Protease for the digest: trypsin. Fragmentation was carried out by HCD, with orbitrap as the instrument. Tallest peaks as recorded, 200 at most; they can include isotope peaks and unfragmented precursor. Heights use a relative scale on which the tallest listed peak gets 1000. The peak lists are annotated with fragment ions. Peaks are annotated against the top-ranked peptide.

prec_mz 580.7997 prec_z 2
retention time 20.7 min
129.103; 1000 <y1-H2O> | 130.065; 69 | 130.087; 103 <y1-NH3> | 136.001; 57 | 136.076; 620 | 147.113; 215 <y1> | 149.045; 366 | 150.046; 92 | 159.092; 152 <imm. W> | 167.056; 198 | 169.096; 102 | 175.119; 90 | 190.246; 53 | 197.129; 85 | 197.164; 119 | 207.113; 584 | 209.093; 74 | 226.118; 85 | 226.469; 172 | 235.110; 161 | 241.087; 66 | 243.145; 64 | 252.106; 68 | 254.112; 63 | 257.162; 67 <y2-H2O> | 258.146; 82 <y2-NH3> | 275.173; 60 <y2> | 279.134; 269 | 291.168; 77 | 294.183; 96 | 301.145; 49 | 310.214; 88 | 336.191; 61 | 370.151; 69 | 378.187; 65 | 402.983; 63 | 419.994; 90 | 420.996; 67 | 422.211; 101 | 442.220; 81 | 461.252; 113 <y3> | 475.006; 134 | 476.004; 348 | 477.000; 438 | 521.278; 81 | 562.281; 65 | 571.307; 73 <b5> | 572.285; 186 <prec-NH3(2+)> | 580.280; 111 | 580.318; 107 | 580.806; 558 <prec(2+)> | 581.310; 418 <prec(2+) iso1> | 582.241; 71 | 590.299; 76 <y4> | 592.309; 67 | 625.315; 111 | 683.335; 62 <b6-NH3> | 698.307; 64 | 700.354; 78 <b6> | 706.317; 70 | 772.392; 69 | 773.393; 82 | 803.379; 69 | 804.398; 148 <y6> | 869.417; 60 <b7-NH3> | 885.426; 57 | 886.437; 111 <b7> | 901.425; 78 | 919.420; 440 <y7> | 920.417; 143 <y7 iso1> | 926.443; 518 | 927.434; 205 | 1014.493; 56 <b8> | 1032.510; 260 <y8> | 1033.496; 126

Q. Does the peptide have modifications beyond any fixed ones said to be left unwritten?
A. Negative.

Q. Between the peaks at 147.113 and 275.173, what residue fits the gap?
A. Gap of 128.060 observed, consistent with residue mass 128.059 for glutamine (Q).

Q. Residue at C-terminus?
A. K = lysine.

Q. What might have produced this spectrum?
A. KIDVDEWQK
Match probability: 99%

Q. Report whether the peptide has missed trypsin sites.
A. 1 (after K1).

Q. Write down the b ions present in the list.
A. b5, b6, b7 and b8.

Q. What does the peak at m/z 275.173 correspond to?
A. The peak at m/z 275.173 is y2: the last 2 residues (QK), charge 1+.